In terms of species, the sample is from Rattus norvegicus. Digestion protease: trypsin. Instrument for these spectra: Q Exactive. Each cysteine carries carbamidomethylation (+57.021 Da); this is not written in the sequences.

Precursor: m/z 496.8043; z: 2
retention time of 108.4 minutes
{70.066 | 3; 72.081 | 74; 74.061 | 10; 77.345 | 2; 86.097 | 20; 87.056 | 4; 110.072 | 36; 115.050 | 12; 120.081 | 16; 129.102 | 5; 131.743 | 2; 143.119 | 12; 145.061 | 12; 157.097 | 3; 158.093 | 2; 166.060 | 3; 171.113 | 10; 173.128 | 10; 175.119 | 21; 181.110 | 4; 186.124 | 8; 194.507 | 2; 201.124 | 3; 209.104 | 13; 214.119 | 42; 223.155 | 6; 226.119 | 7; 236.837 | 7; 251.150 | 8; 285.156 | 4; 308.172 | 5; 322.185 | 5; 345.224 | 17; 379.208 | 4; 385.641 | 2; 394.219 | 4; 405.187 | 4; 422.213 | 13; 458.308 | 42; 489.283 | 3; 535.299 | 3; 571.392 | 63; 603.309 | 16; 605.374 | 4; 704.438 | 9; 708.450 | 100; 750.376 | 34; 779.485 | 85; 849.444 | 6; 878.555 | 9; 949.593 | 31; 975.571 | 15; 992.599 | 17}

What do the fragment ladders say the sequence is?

The precursor, m/z 496.8043 with charge state 2+, has neutral mass 991.594 Da.

Take water plus a proton (19.018) as the start and read the y series from the C-terminus:
y1 175.119: +156.101 = R
y3 345.224: +170.105 = possibly A + V, or G + L/I (order not shown)
y4 458.308: +113.084 = L/I
y5 571.392: +113.084 = L/I
y6 708.450: +137.058 = H
y7 779.485: +71.035 = A
y8 878.555: +99.070 = V
Step from the last y ion to MH+: 114.05 = a gap consistent with N, or G + G

Stepping through the b ions from the N-terminus, beginning from a proton (1.007):
b 115.050: +114.043 = a gap consistent with N, or G + G
b 214.119: +99.069 = V
b 285.156: +71.037 = A
b 422.213: +137.057 = H
b 535.299: +113.086 = L/I

What the steps support is (114.043 Da)VAHLL(170.105 Da)R; they leave the rest open. Any L could be I.

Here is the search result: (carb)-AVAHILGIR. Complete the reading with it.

The gap of 114.043 is (carb)-A, calculated 114.043.
The gap of 170.105 is GI, calculated 170.106.
Calculated mass 991.593 Da; observed 991.594 Da.

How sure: good, 85%
Labelled peaks: imm. V at 72.081, imm. L/I at 86.097, a1 at 87.056, imm. H at 110.072, b1 at 115.050, int(VA-CO) at 143.119, y1-NH3 at 158.093, int(VA) at 171.113, y1 at 175.119, int(AH-CO) at 181.110, a2 at 186.124, int(AH) at 209.104, b2 at 214.119, int(HI-CO) at 223.155, int(HI) at 251.150, b3 at 285.156, int(VAH) at 308.172, int(AHI) at 322.185, y3 at 345.224, a4 at 394.219, b4 at 422.213, y4 at 458.308, b5 at 535.299, y5 at 571.392, y6 at 708.450, y7 at 779.485, y8 at 878.555, precursor at 992.599